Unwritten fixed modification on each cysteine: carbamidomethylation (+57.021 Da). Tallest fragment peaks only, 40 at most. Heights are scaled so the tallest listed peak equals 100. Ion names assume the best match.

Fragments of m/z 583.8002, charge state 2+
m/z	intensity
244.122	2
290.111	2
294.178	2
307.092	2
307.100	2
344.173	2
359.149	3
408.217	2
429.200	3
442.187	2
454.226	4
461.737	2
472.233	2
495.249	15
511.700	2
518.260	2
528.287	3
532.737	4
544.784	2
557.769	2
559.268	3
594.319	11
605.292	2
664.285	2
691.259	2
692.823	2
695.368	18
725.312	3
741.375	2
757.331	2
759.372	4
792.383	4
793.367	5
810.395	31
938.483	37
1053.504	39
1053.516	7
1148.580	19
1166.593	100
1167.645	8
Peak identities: y(2) at 294.178; internal DKD at 359.149; y(3) at 408.217; b(4)-18 at 454.226; b(4) at 472.233; y(4) at 495.249; y(9)-18^2+ at 518.260; y(5) at 594.319; y(6) at 695.368; b(7)-18 at 741.375; b(7) at 759.372; y(7)-18 at 792.383; y(7)-17 at 793.367; y(7) at 810.395; y(8) at 938.483; y(9) at 1053.516; precursor at 1166.593
Peptide call: IDKDTVSNFK
Certainty: 99%
Formula: C51H83N13O18
Calculated mass: 1165.5979 Da
Error: -10.3 ppm
Matched intensity: 69%
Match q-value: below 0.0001
Stretches of unproven order: F9-K10

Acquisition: The peptides result from digestion with trypsin.